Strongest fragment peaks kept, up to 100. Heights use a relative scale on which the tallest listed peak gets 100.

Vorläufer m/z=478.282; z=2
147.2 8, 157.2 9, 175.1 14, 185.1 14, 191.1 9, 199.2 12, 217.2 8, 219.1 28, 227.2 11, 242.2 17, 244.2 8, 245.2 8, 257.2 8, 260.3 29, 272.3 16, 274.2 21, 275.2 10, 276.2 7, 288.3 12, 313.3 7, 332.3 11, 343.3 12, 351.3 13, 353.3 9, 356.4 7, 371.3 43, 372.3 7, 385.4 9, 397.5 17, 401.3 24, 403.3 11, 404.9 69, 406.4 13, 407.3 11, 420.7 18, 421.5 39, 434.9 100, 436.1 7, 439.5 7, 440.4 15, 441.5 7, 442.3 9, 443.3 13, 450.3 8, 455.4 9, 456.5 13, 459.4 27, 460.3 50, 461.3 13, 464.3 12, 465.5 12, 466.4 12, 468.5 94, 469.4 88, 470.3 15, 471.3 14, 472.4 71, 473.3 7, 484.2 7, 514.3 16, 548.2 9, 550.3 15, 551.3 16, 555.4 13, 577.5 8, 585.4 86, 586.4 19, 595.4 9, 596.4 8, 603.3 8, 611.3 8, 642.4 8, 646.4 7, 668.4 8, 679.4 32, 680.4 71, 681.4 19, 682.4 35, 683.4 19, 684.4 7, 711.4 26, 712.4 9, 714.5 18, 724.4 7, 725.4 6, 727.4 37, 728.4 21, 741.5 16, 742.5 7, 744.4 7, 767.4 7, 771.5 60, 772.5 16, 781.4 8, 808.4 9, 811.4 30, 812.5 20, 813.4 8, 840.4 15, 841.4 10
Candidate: SPGEIALIR (confidence 99%)
Elemental formula: C42H74N12O13 | Monoisotopic mass: 954.5498 Da | Bond coverage: 8 of 8 | Order taken from the database: none
Peaks accounted for: 157.2 a2 or y1-18, 175.1 y1, 185.1 b2, 242.2 b3, 288.3 y2, 371.3 b4, 372.3 b4+i, 401.3 y3, 434.9 y8^2, 472.4 y4, 473.3 y4+i, 484.2 b5, 555.4 b6, 585.4 y5, 586.4 y5+i, 668.4 b7, 714.5 y6, 771.5 y7, 772.5 y7+i, 781.4 b8

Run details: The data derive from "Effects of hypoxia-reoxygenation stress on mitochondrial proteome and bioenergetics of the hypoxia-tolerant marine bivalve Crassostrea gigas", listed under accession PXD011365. Sampled organism(s): Magallana gigas. Digested with trypsin. The fragments were produced by CID. Fragment tolerance: 0.5 m/z.